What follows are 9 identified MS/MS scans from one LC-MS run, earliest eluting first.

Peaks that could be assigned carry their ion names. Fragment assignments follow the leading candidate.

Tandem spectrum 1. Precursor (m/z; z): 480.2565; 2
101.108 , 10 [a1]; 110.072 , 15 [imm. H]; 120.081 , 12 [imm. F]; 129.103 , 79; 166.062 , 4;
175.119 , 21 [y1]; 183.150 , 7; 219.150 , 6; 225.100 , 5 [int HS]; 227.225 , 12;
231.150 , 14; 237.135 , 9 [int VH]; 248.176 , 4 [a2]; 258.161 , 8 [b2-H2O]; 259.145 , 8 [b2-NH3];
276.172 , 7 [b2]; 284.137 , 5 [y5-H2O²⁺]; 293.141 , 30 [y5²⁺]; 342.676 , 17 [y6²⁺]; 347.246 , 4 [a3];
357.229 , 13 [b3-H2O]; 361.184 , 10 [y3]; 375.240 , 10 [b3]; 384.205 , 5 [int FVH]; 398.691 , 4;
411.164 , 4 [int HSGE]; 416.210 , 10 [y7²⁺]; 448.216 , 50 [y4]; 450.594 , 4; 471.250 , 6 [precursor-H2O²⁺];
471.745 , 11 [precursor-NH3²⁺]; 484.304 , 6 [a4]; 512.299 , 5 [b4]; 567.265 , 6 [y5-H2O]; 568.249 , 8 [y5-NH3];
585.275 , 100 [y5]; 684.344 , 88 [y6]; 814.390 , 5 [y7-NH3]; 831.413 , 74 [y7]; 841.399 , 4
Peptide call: KFVHSGER
Confidence: 99%
Precursor error: -0.0 ppm; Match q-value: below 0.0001; Order not shown by the fragments: G6-E7

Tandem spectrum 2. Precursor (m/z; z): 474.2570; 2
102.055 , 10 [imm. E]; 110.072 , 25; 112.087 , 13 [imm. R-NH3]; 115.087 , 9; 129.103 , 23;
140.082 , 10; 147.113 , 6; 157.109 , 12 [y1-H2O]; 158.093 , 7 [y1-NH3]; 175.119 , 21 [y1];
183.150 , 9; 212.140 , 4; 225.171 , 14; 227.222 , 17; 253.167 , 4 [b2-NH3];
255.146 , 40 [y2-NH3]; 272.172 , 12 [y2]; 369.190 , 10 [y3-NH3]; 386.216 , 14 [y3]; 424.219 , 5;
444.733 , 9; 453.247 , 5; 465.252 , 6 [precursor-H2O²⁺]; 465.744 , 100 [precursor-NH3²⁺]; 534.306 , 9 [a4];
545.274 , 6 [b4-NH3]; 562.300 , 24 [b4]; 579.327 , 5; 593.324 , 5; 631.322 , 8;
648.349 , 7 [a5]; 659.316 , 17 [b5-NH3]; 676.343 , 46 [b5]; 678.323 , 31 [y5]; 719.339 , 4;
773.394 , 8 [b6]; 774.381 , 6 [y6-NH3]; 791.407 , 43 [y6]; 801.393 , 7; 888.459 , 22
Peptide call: RLYENPR
Confidence: 99%
Precursor error: +1.0 ppm; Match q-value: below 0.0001; Order not shown by the fragments: Y3-E4

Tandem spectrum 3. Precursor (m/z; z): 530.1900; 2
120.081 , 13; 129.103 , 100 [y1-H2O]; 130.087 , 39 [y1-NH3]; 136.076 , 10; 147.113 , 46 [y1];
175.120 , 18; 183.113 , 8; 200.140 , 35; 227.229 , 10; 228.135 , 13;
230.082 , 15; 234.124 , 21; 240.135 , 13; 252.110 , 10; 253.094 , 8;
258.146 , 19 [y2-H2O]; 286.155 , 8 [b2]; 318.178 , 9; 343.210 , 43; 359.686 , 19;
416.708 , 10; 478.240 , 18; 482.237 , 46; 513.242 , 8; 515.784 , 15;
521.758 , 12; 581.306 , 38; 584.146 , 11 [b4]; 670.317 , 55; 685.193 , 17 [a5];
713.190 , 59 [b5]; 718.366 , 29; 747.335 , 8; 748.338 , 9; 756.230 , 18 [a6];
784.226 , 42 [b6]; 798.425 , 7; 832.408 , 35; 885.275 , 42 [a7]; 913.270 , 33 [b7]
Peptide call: REC[+45.9877]C[+45.9877]EAEK
Confidence: 90%

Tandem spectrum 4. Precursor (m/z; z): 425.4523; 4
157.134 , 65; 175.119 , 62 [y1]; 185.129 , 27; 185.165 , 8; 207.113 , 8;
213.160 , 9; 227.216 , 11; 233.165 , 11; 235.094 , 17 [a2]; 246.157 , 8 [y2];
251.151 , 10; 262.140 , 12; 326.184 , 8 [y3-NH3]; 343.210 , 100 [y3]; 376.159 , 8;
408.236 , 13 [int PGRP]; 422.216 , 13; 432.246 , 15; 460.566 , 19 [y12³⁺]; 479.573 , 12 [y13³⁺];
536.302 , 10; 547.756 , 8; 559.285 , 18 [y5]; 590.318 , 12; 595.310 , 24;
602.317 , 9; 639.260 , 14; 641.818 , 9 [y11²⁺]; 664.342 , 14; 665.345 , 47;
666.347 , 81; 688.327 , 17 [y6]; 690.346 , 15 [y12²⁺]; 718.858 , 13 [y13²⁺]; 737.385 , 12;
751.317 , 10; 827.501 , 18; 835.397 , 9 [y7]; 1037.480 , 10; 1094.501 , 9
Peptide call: LC[+45.9877]GPGRPHFETDPAR
Confidence: 90%

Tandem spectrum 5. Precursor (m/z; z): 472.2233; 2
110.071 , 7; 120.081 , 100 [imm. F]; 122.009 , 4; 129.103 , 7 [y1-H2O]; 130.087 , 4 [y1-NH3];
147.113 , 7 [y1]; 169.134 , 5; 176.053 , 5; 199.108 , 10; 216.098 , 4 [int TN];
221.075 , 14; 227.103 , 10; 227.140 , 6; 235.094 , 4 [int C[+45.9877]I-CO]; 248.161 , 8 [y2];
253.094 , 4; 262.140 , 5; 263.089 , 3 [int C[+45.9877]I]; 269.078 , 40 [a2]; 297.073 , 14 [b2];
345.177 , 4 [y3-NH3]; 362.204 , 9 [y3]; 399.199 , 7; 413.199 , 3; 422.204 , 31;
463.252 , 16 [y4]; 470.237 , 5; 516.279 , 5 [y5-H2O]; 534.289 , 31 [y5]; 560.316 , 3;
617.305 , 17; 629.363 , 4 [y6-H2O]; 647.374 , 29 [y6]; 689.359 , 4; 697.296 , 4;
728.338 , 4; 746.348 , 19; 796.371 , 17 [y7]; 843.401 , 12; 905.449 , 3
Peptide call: FC[+45.9877]IATNTK
Confidence: 90%

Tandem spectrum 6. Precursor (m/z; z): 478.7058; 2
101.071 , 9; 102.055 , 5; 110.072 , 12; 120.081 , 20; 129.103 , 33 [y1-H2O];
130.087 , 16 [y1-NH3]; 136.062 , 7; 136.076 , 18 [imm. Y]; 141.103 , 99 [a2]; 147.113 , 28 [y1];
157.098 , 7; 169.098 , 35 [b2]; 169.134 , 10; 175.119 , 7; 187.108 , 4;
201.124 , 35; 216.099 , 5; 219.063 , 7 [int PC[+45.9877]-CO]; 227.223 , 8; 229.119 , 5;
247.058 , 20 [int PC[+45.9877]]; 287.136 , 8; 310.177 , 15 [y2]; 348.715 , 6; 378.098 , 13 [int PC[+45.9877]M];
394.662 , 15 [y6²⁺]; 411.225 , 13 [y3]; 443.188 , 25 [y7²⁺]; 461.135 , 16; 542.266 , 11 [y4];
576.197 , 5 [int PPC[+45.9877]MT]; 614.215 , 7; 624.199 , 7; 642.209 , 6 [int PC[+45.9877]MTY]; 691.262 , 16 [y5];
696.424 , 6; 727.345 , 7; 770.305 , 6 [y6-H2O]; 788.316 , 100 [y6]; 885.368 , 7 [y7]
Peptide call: APPC[+45.9877]MTYK
Confidence: 90%

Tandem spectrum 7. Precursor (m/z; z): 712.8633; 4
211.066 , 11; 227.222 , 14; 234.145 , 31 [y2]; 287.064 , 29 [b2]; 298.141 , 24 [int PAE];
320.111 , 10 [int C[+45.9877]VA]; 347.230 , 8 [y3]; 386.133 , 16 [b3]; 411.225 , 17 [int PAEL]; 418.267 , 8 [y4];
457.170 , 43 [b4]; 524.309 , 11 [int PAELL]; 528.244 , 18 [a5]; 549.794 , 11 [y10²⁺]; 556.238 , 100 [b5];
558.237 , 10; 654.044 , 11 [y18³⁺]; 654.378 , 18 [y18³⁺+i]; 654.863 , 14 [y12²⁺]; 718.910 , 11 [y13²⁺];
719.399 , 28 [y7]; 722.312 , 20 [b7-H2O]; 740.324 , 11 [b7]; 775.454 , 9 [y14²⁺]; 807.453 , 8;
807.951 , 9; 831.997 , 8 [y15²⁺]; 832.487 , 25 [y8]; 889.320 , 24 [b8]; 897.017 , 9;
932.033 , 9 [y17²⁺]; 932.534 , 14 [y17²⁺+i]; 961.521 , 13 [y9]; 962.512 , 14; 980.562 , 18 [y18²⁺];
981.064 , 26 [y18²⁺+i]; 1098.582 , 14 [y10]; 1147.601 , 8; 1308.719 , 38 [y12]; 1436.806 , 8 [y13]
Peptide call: HC[+45.9877]VAVPSC[+45.9877]PAELLKPIHEITAEAISK
Confidence: 90%

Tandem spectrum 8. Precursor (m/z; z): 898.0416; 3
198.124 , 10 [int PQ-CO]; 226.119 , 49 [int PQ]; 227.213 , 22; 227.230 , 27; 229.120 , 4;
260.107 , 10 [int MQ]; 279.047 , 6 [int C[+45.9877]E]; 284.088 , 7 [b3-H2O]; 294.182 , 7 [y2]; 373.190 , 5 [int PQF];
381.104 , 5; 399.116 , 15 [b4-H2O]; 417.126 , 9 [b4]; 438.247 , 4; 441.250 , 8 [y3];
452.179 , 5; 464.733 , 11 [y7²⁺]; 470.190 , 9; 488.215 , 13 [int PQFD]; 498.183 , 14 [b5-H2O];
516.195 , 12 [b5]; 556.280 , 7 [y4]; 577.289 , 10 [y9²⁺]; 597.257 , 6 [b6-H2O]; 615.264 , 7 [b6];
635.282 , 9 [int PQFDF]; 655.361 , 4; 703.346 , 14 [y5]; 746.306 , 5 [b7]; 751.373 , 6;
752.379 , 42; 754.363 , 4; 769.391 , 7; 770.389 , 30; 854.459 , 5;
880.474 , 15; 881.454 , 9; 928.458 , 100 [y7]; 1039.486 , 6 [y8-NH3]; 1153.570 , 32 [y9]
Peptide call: EGDDVVMQC[+45.9877]ETDGNPQPQFDFFK
Confidence: 90%

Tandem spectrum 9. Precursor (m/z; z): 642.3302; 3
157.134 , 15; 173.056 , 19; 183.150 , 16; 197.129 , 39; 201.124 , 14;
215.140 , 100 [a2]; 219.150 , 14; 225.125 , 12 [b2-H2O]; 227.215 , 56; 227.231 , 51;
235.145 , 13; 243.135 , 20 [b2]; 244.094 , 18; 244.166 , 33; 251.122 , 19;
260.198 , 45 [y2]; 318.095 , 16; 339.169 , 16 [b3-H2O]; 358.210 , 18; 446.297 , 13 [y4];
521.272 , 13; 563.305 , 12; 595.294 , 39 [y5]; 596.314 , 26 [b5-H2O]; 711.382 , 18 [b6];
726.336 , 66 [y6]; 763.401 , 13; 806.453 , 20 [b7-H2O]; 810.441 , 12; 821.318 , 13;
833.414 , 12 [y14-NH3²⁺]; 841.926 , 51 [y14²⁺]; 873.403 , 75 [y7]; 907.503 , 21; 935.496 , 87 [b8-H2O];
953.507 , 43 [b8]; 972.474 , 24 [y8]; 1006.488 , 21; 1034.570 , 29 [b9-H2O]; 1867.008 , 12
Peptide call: ELNTRPLEVFMC[+45.9877]SVLK
Confidence: 90%

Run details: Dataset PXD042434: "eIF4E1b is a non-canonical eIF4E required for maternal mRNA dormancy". Taxonomy: Danio rerio. The sample was digested using trypsin. Fragmented by HCD.